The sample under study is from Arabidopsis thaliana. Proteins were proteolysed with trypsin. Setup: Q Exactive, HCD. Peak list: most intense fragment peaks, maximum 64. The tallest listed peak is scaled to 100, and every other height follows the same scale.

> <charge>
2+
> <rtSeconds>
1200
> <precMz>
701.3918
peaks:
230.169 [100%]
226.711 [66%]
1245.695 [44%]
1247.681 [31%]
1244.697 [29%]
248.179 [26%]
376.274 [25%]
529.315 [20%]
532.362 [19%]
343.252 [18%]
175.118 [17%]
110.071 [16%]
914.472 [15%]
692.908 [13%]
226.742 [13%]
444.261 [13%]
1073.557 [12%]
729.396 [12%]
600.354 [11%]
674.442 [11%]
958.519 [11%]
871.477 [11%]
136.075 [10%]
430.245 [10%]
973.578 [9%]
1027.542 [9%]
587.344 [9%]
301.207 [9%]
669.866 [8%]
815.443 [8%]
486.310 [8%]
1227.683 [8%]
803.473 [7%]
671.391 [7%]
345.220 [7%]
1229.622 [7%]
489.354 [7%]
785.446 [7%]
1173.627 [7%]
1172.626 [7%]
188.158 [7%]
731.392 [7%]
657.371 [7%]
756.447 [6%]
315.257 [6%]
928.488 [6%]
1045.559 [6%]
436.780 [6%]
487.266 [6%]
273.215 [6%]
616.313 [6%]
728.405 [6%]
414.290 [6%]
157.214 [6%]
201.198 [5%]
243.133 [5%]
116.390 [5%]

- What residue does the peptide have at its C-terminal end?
  R = arginine.

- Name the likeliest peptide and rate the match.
  - (tmt)-VDVQGSIEAVR [probable, 90%]

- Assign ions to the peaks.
  175.118 (y1) | 230.169 (whole tag) | 345.220 (y3) | 430.245 (y8^2+) | 444.261 (b2) | 587.344 (y5) | 657.371 (y6-NH3) | 671.391 (b4) | 728.405 (b5) | 731.392 (y7) | 815.443 (b6) | 928.488 (b7) | 958.519 (y9) | 1073.557 (y10) | 1227.683 (b10)

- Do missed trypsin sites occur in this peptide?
  No site was missed.